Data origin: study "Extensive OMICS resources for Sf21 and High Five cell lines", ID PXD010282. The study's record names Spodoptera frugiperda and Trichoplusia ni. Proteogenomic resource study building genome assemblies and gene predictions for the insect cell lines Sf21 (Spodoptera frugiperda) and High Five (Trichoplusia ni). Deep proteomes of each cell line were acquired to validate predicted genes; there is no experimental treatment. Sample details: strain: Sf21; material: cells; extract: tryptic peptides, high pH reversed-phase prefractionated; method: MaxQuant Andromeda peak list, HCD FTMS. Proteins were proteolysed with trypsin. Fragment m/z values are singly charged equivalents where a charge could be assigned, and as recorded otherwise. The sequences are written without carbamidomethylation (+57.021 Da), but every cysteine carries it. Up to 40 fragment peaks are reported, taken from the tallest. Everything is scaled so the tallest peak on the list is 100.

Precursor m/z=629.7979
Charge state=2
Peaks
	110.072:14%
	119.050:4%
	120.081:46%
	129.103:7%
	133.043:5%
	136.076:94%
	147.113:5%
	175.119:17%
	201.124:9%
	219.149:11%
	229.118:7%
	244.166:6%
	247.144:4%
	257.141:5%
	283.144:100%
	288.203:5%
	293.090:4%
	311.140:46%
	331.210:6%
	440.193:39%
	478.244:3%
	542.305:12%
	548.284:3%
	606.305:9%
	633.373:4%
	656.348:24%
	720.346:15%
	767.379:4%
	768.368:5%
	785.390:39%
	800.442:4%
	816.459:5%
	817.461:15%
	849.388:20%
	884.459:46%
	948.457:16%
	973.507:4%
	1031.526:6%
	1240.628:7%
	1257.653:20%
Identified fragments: {"y(1) +R": 175.119, "y(3) +GV": 331.210, "y(4) +M[Oxidation]": 478.244, "y(6) +GA": 606.305, "y(7) +N": 720.346, "y(8) +E": 849.388, "y(9) +V": 948.457, "b(2) +YF": 311.140, "y(6)-64": 542.305, "y(7)-64": 656.348, "y(8)-64": 785.390, "y(9)-64": 884.459, "y(10)-64": 1031.526, "a(2)": 283.144, "internal VE-28": 201.124, "internal FV-28": 219.149, "internal VE": 229.118, "internal FV": 247.144, "immonium F": 120.081, "immonium Y": 136.076}
First choice: YFVENGAM[Oxidation]GVR
Confidence: 99%
Mods: oxidation on M8
Calculated monoisotopic mass: 1257.5812 Da
Matched intensity: 76%
Cleavages seen: 7 of 10
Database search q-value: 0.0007
Source protein: T-complex protein 1 subunit alpha (LOC118269738, A0A2H1X176)
Residues: 302-312
Residues the ladder does not order: Y1-F2, G6-A7, G9-V10